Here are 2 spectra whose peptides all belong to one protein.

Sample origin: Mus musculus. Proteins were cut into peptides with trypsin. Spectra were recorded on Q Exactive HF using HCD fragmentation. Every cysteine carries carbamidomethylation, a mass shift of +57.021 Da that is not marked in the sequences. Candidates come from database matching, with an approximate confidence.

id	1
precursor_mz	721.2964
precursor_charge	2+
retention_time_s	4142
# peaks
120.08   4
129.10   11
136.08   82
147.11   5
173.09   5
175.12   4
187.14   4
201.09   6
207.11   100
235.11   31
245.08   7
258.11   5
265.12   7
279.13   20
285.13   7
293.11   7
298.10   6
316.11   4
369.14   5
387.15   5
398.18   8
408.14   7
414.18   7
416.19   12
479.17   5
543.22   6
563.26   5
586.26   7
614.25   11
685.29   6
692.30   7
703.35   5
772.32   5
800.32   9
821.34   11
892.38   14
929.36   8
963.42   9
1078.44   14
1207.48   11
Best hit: AYEDAAEEFHPY
Conf.: very high
Fragment assignments: 207.11 [a(2)]; 136.08 [immonium Y]; 235.11 [b(2)]; 279.13 [y(2)]; 1078.44 [y(9)]; 892.38 [y(7)]; 416.19 [y(3)]; 821.34 [y(6)]; 1207.48 [y(10)]; 963.42 [y(8)]; 398.18 [y(3)-18]; 414.18 [int. EFH]; 692.30 [y(5)]; 285.13 [int. FH]; 293.11 [int. YE]; 408.14 [int. YED]; 245.08 [int. ED]; 265.12 [int. YE-28]; 543.22 [int. EEFH]; 201.09 [int. AE]; 298.10 [int. EDA-18]; 258.11 [int. DAA]; 479.17 [b(4)]; 173.09 [int. AE-28]; 387.15 [int. EDAA]; 563.26 [y(4)]; 316.11 [int. EDA]; 120.08 [immonium F]

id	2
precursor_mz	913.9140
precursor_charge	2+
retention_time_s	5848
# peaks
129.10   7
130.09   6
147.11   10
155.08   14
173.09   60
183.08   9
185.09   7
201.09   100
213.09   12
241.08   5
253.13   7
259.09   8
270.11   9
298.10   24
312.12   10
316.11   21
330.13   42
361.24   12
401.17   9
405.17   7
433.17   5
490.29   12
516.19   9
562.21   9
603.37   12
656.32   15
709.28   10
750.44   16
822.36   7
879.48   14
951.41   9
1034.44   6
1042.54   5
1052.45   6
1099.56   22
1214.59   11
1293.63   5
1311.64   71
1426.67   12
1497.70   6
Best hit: AEEADPDGYEFLETLK
Conf.: very high
Fragment assignments: 201.09 [b(2)]; 1311.64 [y(11)]; 173.09 [a(2)]; 330.13 [b(3)]; 298.10 [int. EAD-18]; 1099.56 [y(9)]; 316.11 [int. EAD]; 750.44 [y(6)]; 656.32 [y(11)^2+]; 879.48 [y(7)]; 361.24 [y(3)]; 213.09 [int. DP]; 490.29 [y(4)]; 1426.67 [y(12)]; 603.37 [y(5)]; 1214.59 [y(10)]; 312.12 [b(3)-18]; 709.28 [int. PDGYEF]; 147.11 [y(1)]; 183.08 [b(2)-18]; 401.17 [b(4)]; 516.19 [b(5)]; 562.21 [int. PDGYE]; 270.11 [int. PDG]; 259.09 [int. EE]; 129.10 [y(1)-18]; 185.09 [int. DP-28]; 1497.70 [y(13)]; 130.09 [y(1)-17]; 433.17 [int. PDGY]; 1293.63 [y(11)-18]; 241.08 [int. EE-18]; 1042.54 [y(8)]

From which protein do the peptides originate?
Calsequestrin-1 (Casq1, O09165).

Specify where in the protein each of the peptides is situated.
AYEDAAEEFHPY (196-207), AEEADPDGYEFLETLK (289-304).

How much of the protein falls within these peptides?
28 of the 405 residues, or 7%.